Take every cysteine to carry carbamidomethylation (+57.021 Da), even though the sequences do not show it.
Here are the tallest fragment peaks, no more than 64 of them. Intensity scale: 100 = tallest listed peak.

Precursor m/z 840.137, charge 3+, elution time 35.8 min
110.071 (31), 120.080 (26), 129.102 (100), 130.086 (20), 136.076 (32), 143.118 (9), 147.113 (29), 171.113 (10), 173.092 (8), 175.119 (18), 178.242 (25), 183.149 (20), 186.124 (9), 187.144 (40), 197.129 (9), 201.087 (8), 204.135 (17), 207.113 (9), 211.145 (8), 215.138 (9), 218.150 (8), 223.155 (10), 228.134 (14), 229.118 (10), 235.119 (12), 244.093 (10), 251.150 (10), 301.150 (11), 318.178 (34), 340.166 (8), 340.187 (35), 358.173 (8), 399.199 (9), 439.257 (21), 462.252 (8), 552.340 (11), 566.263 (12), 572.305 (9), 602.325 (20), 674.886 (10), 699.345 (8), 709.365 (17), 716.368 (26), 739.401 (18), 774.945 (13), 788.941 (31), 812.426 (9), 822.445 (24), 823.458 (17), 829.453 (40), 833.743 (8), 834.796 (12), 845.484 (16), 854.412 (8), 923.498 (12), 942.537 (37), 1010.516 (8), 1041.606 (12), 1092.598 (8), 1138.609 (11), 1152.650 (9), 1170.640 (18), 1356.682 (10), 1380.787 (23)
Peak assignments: 147.113 -> y1 | 204.135 -> y2 | 318.178 -> y3 | 602.325 -> y6 | 716.368 -> y7 | 829.453 -> y8 | 942.537 -> y9 | 1041.606 -> y10 | 1170.640 -> y11 | 1380.787 -> y13 | 1152.650 -> y21²⁺ | 215.138 -> b2 | 572.305 -> b5 | 709.365 -> b6 | 822.445 -> b7 | 923.498 -> b8 | 462.252 -> b8²⁺ | 1010.516 -> b9 | 1138.609 -> b10 | 674.886 -> b12²⁺ | 739.401 -> b13²⁺ | 788.941 -> b14²⁺ | 845.484 -> b15²⁺ | 129.102 -> y1-H2O | 130.086 -> y1-NH3 | 186.124 -> y2-H2O | 301.150 -> y3-NH3 | 699.345 -> y7-NH3 | 812.426 -> y8-NH3 | 197.129 -> b2-H2O | 1092.598 -> b20-NH3²⁺ | 187.144 -> a2 | 183.149 -> int PL-CO | 211.145 -> int PL | 223.155 -> int HI-CO | 228.134 -> int LN | 229.118 -> int EV | 251.150 -> int HI | 340.187 -> int PLE | 358.173 -> int KND | 399.199 -> int LNGN | 439.257 -> int PLEV | 552.340 -> int PLEVI | 110.071 -> immonium H
Leading candidate: TLKNDHITSKPLEVILNGNINGK
Confidence: very high, 99%
Modified residues: none
Monoisotopic mass: 2517.3915 Da
Matched intensity: 76%
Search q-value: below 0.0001

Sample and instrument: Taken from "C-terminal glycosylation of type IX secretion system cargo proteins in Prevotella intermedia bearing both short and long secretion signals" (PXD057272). Sample origin: Prevotella intermedia ATCC 25611 = DSM 20706. Sample details: strain: ATCC 25611; medium: brain-heart infusion and tryptic soy broth with hemin, vitamin K and cysteine; time: 24 h growth. Digestion: trypsin. Acquired on Orbitrap Fusion Lumos.